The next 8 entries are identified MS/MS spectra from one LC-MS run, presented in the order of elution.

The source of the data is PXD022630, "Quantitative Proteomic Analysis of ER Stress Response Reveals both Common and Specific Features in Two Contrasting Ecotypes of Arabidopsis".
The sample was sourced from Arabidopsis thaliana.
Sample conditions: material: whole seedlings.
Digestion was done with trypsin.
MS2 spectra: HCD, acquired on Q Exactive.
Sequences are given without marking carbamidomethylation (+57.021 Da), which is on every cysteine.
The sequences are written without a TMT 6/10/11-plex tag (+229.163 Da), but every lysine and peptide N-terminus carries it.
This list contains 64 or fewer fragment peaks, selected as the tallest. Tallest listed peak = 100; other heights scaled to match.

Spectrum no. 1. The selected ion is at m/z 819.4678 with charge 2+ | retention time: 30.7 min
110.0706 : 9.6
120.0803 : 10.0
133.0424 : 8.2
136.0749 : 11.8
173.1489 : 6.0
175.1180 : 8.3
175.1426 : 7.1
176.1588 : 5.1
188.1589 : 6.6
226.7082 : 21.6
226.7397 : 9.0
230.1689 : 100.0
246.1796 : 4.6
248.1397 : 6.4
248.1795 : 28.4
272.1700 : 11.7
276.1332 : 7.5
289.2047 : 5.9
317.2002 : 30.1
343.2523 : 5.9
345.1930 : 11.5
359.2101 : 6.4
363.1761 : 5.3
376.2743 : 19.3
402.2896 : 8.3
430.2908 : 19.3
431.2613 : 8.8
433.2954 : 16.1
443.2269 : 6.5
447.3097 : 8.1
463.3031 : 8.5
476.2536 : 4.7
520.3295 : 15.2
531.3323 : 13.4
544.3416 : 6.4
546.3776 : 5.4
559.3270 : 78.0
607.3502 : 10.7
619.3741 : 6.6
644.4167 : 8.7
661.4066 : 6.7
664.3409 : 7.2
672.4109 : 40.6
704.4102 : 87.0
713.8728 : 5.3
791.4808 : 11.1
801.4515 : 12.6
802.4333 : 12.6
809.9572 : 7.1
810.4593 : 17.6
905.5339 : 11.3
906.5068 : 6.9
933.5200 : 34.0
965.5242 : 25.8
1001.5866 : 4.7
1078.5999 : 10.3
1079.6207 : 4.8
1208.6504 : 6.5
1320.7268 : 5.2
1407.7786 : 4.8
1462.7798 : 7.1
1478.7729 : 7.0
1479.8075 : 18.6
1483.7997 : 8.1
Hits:
- SLEIFNPSSGK as its M+1 isotope	almost certain
Modified residues: only the fixed ones; Order taken from the database: F5-N6
Labelled peaks:
y1 376.2743
y2 433.2954
y3 520.3295
y4 607.3502
y5 704.4102
y7 965.5242
y8 1078.5999
y10 1320.7268
b1 317.2002
b2 430.2908
b3 559.3270
b4 672.4109
b6 933.5200
a1 289.2047
a2 402.2896
a3 531.3323
a4 644.4167
a6 905.5339
p-H2O^2+ 809.9572
p-NH3^2+ 810.4593
immonium F 120.0803
cleaved tag 230.1689
y8 isotope 1079.6207

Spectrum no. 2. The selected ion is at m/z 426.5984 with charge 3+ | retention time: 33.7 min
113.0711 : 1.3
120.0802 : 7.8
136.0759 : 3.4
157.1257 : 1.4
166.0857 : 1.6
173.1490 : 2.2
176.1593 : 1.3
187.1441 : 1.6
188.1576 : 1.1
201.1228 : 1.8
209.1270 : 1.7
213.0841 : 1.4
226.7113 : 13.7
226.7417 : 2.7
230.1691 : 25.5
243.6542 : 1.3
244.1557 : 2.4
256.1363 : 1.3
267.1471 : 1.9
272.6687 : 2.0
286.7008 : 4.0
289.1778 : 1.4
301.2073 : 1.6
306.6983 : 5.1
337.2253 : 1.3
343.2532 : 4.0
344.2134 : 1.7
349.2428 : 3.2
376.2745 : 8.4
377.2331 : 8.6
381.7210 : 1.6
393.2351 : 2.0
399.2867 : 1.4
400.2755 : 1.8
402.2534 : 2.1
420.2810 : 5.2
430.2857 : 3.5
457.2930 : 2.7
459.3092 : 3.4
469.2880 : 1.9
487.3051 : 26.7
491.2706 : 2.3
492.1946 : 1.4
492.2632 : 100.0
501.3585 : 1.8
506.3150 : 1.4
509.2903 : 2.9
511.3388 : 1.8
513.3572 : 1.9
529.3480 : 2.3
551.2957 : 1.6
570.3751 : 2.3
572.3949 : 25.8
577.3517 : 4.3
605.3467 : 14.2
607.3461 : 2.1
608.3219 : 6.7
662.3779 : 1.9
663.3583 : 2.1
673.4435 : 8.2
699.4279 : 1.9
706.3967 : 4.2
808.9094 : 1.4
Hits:
- FDITLT[Dehydrated]K	highly likely
Modified residues: dehydration on T6; Order taken from the database: none
Labelled peaks:
y1 376.2745
y2 459.3092
y3 572.3949
y3^2+ 286.7008
y4 673.4435
y4^2+ 337.2253
b1 377.2331
b2 492.2632
b3 605.3467
b4 706.3967
a1 349.2428
a3 577.3517
immonium F 120.0802
cleaved tag 230.1691

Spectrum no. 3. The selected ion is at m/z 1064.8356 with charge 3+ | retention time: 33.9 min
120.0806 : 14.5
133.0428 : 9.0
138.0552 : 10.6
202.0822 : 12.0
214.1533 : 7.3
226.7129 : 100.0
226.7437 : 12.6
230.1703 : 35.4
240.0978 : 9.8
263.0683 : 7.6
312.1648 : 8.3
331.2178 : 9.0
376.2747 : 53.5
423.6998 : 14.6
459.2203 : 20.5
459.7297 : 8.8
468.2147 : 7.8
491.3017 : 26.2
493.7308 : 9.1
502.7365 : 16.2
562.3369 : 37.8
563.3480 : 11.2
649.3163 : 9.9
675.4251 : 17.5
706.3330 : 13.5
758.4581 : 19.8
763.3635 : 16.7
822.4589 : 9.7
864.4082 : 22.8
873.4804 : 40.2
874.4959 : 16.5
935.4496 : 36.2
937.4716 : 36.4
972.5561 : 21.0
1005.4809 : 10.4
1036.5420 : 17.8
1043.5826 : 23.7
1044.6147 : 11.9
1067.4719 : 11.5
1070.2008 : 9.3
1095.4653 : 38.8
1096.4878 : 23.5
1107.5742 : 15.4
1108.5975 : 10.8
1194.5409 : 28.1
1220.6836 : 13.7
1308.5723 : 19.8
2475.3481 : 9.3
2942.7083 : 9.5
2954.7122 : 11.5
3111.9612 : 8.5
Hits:
- TASCGGTACVNSFGDEQLAVDM[Oxidation]LADK as its M+1 isotope	almost certain
Modified residues: oxidation on M22; Order taken from the database: A2-C4, S12-Q17
Labelled peaks:
y1 376.2747
y2 491.3017
y3 562.3369
y4 675.4251
y5 822.4589
y6 937.4716
y7 1036.5420
y8 1107.5742
y9 1220.6836
b1 331.2178
b4 649.3163
b5 706.3330
b6 763.3635
b7 864.4082
b8 935.4496
b9 1095.4653
b10 1194.5409
b11 1308.5723
y5-CH4SO 758.4581
y6-CH4SO 873.4804
y7-CH4SO 972.5561
y8-CH4SO 1043.5826
a9 1067.4719
NS internal 202.0822
DM[Oxidation] internal 263.0683
immonium F 120.0806
immonium C(cam) 133.0428
cleaved tag 230.1703
y3 isotope 563.3480
y6-CH4SO isotope 874.4959

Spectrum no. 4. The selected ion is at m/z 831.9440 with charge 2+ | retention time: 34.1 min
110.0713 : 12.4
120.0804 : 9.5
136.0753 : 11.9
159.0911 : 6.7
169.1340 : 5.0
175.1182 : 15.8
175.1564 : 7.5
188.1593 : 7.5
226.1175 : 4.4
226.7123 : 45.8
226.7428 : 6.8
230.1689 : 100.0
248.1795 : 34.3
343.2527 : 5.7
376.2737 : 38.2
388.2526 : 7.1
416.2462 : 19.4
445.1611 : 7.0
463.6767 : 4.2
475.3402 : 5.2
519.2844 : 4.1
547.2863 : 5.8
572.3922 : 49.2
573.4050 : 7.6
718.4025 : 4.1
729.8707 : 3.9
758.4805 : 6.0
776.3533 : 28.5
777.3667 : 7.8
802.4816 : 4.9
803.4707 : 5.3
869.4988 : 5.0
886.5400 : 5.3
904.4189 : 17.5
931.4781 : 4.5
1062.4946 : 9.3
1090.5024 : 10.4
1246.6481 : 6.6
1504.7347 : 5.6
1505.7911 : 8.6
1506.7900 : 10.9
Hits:
- WMNDQWPVK as its M+1 isotope	almost certain
Modified residues: only the fixed ones; Order taken from the database: N3-D4
Labelled peaks:
y1 376.2737
y2 475.3402
y3 572.3922
y4 758.4805
y5 886.5400
y8 1246.6481
b1 416.2462
b2 547.2863
b4 776.3533
b5 904.4189
b6 1090.5024
y5-NH3 869.4988
a1 388.2526
a2 519.2844
a6 1062.4946
immonium W 159.0911
cleaved tag 230.1689
y3 isotope 573.4050
b4 isotope 777.3667

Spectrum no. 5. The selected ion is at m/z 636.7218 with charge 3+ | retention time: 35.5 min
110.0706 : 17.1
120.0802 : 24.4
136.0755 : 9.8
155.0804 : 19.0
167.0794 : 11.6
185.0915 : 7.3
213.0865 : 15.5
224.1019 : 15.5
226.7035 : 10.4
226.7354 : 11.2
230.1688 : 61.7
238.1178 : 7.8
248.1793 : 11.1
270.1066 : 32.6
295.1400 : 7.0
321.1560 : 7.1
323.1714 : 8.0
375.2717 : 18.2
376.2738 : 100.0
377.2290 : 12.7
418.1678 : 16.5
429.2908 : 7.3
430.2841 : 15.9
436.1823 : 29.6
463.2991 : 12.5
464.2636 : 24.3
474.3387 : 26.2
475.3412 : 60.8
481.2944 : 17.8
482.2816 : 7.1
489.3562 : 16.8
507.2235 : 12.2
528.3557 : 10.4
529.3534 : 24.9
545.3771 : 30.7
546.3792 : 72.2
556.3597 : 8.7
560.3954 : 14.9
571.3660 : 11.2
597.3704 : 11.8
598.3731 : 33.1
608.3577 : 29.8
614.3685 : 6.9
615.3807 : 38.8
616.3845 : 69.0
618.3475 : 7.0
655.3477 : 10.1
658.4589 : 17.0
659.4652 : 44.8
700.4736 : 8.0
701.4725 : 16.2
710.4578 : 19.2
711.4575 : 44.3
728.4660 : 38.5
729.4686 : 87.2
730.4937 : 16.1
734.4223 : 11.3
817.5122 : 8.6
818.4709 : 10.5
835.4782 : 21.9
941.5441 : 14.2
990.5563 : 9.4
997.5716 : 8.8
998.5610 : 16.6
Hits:
- VIEYTPGVSAVAIK as its M+3 isotope	almost certain
Modified residues: only the fixed ones; Order taken from the database: V1-E3, P6-V8
Labelled peaks:
y1 376.2738
y2 489.3562
y3 560.3954
y4 659.4652
y5 730.4937
y6 817.5122
b3 571.3660
b4 734.4223
b5 835.4782
immonium Y 136.0755
cleaved tag 230.1688

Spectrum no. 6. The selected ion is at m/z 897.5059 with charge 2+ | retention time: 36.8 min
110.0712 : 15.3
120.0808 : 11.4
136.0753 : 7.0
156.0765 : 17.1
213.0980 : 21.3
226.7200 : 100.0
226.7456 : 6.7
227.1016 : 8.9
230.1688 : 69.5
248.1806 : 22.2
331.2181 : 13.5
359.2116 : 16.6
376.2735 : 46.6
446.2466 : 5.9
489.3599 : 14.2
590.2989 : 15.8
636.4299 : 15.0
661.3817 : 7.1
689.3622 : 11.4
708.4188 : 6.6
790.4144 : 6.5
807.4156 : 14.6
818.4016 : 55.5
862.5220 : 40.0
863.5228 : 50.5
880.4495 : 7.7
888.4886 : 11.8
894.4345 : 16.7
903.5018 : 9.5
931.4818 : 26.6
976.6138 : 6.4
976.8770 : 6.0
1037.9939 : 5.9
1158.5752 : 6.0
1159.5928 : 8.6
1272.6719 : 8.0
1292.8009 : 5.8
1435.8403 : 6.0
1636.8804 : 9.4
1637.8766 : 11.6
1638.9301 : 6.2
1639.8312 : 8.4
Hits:
- ESGSVEIPEFLK as its M+1 isotope	almost certain
Modified residues: only the fixed ones; Order taken from the database: G3-S4, P8-E9
Labelled peaks:
y1 376.2735
y2 489.3599
y3 636.4299
y5 862.5220
b1 359.2116
b2 446.2466
b4 590.2989
b5 689.3622
b6 818.4016
b7 931.4818
a1 331.2181
a6 790.4144
a7 903.5018
p-NH3^2+ 888.4886
immonium F 120.0808
cleaved tag 230.1688
y5 isotope 863.5228

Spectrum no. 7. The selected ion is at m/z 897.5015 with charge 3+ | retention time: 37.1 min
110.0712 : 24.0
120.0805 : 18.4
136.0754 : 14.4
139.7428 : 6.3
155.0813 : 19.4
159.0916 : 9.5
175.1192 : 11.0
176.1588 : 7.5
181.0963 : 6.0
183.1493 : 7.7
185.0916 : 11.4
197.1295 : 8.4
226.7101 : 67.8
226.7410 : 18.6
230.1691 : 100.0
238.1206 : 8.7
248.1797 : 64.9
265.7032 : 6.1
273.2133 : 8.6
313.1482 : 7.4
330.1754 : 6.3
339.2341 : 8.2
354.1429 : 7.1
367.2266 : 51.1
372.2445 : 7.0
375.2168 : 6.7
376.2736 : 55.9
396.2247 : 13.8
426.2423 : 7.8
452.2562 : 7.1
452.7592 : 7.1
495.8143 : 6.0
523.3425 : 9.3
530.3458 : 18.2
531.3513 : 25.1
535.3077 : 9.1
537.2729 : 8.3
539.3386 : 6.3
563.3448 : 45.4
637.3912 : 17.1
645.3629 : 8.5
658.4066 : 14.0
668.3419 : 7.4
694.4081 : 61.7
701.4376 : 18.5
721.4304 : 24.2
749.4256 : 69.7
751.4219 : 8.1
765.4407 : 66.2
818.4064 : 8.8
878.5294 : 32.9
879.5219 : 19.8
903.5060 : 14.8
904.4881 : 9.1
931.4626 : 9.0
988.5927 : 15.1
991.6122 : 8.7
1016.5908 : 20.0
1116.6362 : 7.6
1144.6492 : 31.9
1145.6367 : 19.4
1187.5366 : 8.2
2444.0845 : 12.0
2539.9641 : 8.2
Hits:
- HPVWPGIQPSAGQNLLAGGGFK as its M+1 isotope	almost certain
Modified residues: only the fixed ones; Order taken from the database: P2-V3, P5-G6, P9-N14
Labelled peaks:
y1 376.2736
y2 523.3425
y4 637.3912
y5 694.4081
y6 765.4407
y7 878.5294
y8 991.6122
b1 367.2266
b3 563.3448
b4 749.4256
b4^2+ 375.2168
b6 903.5060
b6^2+ 452.2562
b7 1016.5908
b8 1144.6492
a1 339.2341
a4 721.4304
a7 988.5927
a8 1116.6362
PG internal 155.0813
PS internal 185.0916
PV internal 197.1295
QPS internal 313.1482
PGIQ internal 396.2247
PVWPG internal 537.2729
immonium H 110.0712
immonium F 120.0805
immonium W 159.0916
cleaved tag 230.1691
b6^2+ isotope 452.7592
y7 isotope 879.5219
b8 isotope 1145.6367

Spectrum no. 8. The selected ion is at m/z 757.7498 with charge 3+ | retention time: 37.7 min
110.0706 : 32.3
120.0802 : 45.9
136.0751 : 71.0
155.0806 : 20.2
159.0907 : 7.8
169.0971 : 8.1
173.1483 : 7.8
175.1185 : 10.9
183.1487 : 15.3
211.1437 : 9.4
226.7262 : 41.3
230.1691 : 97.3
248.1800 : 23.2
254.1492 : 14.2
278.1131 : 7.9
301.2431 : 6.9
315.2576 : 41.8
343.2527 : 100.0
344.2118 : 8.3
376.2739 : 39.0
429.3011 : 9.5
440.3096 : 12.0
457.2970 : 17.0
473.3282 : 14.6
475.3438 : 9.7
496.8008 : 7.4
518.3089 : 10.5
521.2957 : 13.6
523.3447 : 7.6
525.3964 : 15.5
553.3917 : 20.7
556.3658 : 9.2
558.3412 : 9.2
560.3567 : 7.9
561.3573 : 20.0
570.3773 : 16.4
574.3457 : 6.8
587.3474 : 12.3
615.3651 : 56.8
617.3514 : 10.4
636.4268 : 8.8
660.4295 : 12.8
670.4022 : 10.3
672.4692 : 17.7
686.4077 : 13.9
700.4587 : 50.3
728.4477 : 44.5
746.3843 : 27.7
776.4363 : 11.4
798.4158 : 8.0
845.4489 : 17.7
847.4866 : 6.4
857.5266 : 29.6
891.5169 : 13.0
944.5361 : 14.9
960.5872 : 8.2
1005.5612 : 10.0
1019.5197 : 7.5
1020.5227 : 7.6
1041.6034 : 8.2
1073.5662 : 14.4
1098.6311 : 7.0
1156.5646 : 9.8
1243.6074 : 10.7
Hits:
- QSTAEVIDVGPPADWVK as its M+1 isotope	almost certain
Modified residues: only the fixed ones; Order taken from the database: Q1-A4, I7-D8, D14-W15
Labelled peaks:
y1 376.2739
y2 475.3438
y4 776.4363
y5 847.4866
y6 944.5361
y7 1041.6034
y7^2+ 521.2957
y8 1098.6311
b4 617.3514
b5 746.3843
b6 845.4489
b8 1073.5662
a3 518.3089
immonium W 159.0907
cleaved tag 230.1691